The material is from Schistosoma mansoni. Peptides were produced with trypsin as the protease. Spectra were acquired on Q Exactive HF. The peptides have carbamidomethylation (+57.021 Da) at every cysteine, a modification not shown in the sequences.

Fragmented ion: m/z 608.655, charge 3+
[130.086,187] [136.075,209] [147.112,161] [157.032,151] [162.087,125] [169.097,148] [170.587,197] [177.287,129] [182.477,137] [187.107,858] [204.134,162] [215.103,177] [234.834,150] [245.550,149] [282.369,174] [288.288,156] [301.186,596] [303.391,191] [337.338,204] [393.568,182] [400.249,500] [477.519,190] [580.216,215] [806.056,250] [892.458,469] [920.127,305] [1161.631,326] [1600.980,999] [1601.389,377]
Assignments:
m/z 130.09: y1-NH3
m/z 136.08: immonium Y
m/z 147.11: y1
m/z 187.11: a2
m/z 204.13: y2
m/z 215.10: b2
m/z 301.19: y3
m/z 892.46: y9
m/z 1161.63: b12
Ranking:
1. DVVGTIAYIGATQFSPGK - 90%
Calculated mass: 1822.9465 Da | Backbone bonds with an ion: 6 of 17 | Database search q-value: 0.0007 | Protein match: Dynactin subunit 1 (A0A3Q0KPL2) | Protein positions: 18-35 | Measured neutral mass: 1822.943 Da | Order not shown by the fragments: D1-V2, V3-I9, G10-T12, Q13-S15